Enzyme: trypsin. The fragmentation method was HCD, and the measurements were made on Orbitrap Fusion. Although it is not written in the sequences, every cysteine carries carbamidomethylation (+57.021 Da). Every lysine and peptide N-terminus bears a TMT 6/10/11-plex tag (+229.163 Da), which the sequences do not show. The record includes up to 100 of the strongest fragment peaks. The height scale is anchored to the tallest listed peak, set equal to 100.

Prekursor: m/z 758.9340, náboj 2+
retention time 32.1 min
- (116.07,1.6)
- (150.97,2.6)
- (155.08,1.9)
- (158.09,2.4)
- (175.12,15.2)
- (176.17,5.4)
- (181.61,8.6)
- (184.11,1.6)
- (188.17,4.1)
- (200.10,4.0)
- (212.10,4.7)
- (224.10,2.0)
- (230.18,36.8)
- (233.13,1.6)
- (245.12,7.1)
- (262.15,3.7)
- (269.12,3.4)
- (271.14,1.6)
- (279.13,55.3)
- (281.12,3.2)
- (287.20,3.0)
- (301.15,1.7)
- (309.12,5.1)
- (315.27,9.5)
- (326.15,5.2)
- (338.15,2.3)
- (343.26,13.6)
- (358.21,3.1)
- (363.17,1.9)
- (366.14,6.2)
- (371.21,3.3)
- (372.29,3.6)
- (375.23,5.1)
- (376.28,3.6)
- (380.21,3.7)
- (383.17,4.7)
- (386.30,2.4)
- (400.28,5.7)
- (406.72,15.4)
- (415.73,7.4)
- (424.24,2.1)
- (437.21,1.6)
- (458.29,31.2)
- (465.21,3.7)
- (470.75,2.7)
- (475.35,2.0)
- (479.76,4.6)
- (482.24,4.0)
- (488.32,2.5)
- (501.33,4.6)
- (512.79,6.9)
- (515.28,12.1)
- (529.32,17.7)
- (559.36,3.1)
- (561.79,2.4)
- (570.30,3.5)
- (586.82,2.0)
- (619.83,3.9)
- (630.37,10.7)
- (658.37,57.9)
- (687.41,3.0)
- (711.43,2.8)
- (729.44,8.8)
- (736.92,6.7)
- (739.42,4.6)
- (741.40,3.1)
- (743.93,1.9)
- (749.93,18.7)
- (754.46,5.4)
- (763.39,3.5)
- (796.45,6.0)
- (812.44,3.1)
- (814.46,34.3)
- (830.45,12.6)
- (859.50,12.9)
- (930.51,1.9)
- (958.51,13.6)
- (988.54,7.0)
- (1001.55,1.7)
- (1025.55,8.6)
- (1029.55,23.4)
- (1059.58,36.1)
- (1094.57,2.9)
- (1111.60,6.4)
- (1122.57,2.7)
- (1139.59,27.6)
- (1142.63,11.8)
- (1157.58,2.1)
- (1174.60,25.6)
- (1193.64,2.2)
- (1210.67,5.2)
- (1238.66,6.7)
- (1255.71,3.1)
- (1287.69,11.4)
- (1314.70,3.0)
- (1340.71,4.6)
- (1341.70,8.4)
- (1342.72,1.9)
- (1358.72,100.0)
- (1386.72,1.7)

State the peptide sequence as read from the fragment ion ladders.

Charge 2+ and m/z 758.9340 put the neutral mass of the precursor at 1515.853 Da.

Reading the y ions from the C-terminus, with water plus a proton (19.018) as the start:
y1 175.12: +156.10 = R
y2 262.15: +87.03 = S
y3 375.23: +113.08 = L/I
y4 488.32: +113.09 = L/I
y5 559.36: +71.04 = A
y6 687.41: +128.05 = Q
y8 859.50: +172.09 = a gap (could be A + T, in either order)
y9 988.54: +129.04 = E
y10 1059.58: +71.04 = A
y11 1174.60: +115.02 = D
Remaining mass between the last y ion and MH+: 342.26 = L/I with the terminal +229.16

b ladder, read from the N-terminal end, beginning with a proton (1.007):
b1 343.26: +342.25 = L/I with the terminal +229.16
b2 458.29: +115.03 = D
b3 529.32: +71.03 = A
b4 658.37: +129.05 = E
b6 830.45: +172.08 = a gap (could be A + T, in either order)
b7 958.51: +128.06 = Q
b8 1029.55: +71.04 = A
b9 1142.63: +113.08 = L/I
b10 1255.71: +113.08 = L/I
Final b -> MH+ less water: 243.14 = a gap (could be R + S, in either order)

So far the sequence reads LDAE(172.08 Da)QALLSR, with masses in place of the unread parts. L stands for leucine or isoleucine, which have the same mass.

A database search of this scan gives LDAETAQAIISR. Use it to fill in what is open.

172.08 = TA (calculated 172.085)
The peptide's calculated mass is 1515.846 Da.

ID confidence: 0.99
Marked peaks: y(1)+ (175.12), y(2)+ (262.15), y(3)+ (375.23), y(4)+ (488.32), y(5)+ (559.36), y(6)+ (687.41), y(8)+ (859.50), y(9)+ (988.54), y(10)+ (1059.58), y(11)+ (1174.60), b(1)+ (343.26), b(2)+ (458.29), b(3)+ (529.32), b(4)+ (658.37), b(6)+ (830.45), b(7)+ (958.51), b(8)+ (1029.55), b(9)+ (1142.63), b(10)+ (1255.71), b(11)+ (1342.72), y(1)-NH3+ (158.09), y(2)-NH3+ (245.12), y(3)-NH3+ (358.21), y(11)-NH3+ (1157.58), b(5)-H2O+ (741.40), b(6)-H2O+ (812.44), b(10)-NH3+ (1238.66), a(1)+ (315.27), a(3)+ (501.33), a(7)+ (930.51), a(8)+ (1001.55), parent-H2O++ (749.93), internal-AQ (200.10), internal-AQA (271.14), internal-TAQ (301.15)